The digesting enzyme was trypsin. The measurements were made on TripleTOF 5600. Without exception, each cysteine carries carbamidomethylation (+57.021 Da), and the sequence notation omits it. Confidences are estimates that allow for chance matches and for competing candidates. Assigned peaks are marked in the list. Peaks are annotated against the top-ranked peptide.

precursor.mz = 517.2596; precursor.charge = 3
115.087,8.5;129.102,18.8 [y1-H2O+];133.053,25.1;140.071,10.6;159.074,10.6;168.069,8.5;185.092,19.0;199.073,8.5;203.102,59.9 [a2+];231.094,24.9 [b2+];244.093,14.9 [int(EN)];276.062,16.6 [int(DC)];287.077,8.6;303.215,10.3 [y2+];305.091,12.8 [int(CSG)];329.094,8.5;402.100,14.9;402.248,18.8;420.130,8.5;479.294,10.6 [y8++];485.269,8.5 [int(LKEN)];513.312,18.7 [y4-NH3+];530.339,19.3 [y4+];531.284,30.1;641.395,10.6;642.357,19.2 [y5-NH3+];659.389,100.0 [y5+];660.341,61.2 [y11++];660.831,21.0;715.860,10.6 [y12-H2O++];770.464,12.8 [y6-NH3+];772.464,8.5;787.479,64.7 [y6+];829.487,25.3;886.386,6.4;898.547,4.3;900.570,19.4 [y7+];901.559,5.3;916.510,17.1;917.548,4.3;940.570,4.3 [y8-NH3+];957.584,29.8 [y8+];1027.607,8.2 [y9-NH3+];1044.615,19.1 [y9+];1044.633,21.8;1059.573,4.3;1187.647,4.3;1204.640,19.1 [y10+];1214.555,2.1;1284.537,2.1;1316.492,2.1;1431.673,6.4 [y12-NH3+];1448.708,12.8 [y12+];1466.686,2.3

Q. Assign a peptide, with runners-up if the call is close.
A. TEDCSGLKENLRK 0.99

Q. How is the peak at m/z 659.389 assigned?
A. m/z 659.389 is y5+: the last 5 residues (ENLRK), charge 1+.

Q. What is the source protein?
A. Glutathione S-transferase omega (GSTO1, A0A5F9DQL3), residues 178 to 190.

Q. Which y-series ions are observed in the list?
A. y2, y4, y5, y6, y7, y8, y9, y10, y11 and y12.

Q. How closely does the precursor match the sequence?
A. Calculated m/z: 517.2595; error: +0.2 ppm.